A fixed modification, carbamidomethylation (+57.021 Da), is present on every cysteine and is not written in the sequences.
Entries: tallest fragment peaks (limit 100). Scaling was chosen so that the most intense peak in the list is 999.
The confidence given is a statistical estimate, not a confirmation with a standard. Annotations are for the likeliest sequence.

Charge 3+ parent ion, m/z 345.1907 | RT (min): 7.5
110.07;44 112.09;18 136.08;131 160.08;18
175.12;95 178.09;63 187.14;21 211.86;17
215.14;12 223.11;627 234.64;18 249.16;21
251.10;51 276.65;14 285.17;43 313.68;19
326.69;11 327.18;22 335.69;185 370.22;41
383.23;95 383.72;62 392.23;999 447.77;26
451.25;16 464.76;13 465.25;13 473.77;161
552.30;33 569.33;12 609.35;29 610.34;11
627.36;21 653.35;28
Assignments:
175.12 y1
234.64 y3^2
569.33 y4
285.17 y4^2
335.69 y5^2
392.23 y6^2
473.77 y7^2
251.10 b2
451.25 y3-NH3
552.30 y4-NH3
276.65 y4-NH3^2
653.35 y5-NH3
326.69 y5-H2O^2
327.18 y5-NH3^2
383.23 y6-H2O^2
383.72 y6-NH3^2
464.76 y7-H2O^2
465.25 y7-NH3^2
223.11 a2
187.14 internal LT-CO
215.14 internal LT
110.07 immonium H
112.09 immonium R-NH3
136.08 immonium Y
What it could be:
1. SYLTTHRR - 0.99
Modified residues: none; Molecular formula: C44H72N16O13; Calculated monoisotopic mass: 1032.5465 Da; Mass error: +3.7 ppm; Taxon: Homo sapiens; Neutral mass: 1032.550 Da

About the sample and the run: Organism of origin: Homo sapiens. Recorded for this sample: strain: U2OS; material: cells; method: Q Exactive HF; fraction: F6. For digestion, trypsin was used. Precursor fragmentation: HCD.